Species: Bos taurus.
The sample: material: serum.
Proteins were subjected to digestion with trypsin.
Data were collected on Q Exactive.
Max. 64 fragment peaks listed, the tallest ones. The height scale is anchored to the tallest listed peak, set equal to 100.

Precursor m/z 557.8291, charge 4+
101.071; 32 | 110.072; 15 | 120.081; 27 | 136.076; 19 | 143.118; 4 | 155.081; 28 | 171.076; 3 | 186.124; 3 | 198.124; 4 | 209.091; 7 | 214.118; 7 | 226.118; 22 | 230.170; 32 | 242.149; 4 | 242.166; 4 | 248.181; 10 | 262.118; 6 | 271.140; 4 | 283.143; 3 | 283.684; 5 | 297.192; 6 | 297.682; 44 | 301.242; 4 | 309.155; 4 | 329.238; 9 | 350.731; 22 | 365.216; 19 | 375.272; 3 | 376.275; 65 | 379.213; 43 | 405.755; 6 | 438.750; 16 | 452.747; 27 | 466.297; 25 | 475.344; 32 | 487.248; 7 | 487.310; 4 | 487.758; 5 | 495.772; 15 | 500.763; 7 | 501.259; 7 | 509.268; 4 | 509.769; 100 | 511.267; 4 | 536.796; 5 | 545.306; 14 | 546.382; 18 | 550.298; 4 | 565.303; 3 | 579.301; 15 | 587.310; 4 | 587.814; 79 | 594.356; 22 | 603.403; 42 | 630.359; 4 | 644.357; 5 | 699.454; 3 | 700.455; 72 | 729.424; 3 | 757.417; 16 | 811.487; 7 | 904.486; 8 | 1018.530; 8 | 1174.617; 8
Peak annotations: 101.071 [immonium Q], 110.072 [immonium H], 120.081 [immonium F], 136.076 [immonium Y], 155.081 [int PG], 186.124 [int NV-CO], 198.124 [int QP-CO], 214.118 [int NV], 226.118 [int QP], 230.170 [tag ion], 242.149 [int IQ], 262.118 [int FN], 271.140 [int NVG], 297.682 [b3 2+], 301.242 [a1], 329.238 [b1], 350.731 [y5 2+], 376.275 [y1], 379.213 [b4 2+], 452.747 [b5 2+], 466.297 [b2], 475.344 [y2], 500.763 [b6-H2O 2+], 501.259 [b6-NH3 2+], 509.769 [b6 2+], 546.382 [y3], 550.298 [b7-H2O 2+], 579.301 [b8-NH3 2+], 587.814 [b8 2+], 594.356 [b3], 603.403 [y4], 644.357 [b9 2+], 700.455 [y5], 729.424 [a4], 757.417 [b4], 811.487 [y6-NH3], 904.486 [b5], 1018.530 [b6], 1174.617 [b8]
Possible peptides:
1. [+229.1629]-VHQYFNVGLIQPGAVK[+229.1629] 99%
Elemental formula: C99[13C]8H168N24[15N]2O25
Monoisotopic mass: 2227.2883 Da
Precursor mass error: -0.5 ppm
Intensity explained: 85%
Source protein: Complement C3 (C3, Q2UVX4)
Taxon: Bos taurus
Order taken from the database: V7-G8, I10-Q11